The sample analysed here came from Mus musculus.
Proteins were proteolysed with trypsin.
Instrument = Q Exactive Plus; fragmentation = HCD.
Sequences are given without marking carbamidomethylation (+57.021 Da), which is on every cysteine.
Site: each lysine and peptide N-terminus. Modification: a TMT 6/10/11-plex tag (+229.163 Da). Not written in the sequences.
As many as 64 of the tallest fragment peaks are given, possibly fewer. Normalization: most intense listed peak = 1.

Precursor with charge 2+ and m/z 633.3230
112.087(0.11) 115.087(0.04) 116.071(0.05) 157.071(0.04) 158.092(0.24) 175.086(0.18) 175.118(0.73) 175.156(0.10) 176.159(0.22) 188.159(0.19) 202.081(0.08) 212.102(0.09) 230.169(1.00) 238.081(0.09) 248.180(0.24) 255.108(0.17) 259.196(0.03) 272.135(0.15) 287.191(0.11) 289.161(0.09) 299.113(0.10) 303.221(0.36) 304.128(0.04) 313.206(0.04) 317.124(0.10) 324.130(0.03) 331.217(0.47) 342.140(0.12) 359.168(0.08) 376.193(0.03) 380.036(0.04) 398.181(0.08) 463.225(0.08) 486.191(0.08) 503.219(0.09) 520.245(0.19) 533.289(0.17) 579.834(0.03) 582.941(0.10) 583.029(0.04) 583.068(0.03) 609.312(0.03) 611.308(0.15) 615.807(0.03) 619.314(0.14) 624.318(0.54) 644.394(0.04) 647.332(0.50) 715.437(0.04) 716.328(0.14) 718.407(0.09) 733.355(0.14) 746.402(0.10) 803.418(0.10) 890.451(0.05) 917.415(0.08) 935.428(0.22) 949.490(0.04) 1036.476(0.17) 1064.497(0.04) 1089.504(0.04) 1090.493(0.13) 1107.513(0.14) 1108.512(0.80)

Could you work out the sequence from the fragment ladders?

Precursor m/z = 633.3230, charge = 2+, neutral mass = 1264.631 Da.

From a start of water plus a proton (19.018), the y ions read from the C-terminal end:
y1 175.118: +156.100 = R
y2 289.161: +114.043 = N
y3 376.193: +87.032 = S
y4 463.225: +87.032 = S
y5 520.245: +57.020 = G
y6 619.314: +99.069 = V
y7 733.355: +114.041 = N
y 935.428: +202.073 = a gap consistent with A + M, or D + S
Final y -> MH+: 330.21 = T with the terminal +229.16

b series read N-terminus first; origin at a proton (1.007):
b1 331.217: +330.210 = T with the terminal +229.16
b 533.289: +202.072 = a gap consistent with A + M, or D + S
b 647.332: +114.043 = N
b 746.402: +99.070 = V
b 803.418: +57.016 = G
b 890.451: +87.033 = S
Step from the final b ion to the whole peptide (MH+ - H2O): 357.18 = a gap, not read here

Result: T[202.072]NVGSSNR, incomplete where a mass is shown.

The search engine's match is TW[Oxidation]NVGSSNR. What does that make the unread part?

W[Oxidation] accounts for the 202.072 gap (calc. 202.074).
Peptide mass: 1264.636 Da (calculated).

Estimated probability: 90%
What each peak is:
175.118 y1
289.161 y2
376.193 y3
463.225 y4
520.245 y5
619.314 y6
733.355 y7
935.428 y8
331.217 b1
533.289 b2
647.332 b3
746.402 b4
803.418 b5
890.451 b6
158.092 y1-NH3
272.135 y2-NH3
359.168 y3-NH3
503.219 y5-NH3
716.328 y7-NH3
917.415 y8-H2O
303.221 a1
718.407 a4
624.318 precursor-H2O++
202.081 internal SN
317.124 internal W[Oxidation]N
112.087 imm. R-NH3
230.169 tag ion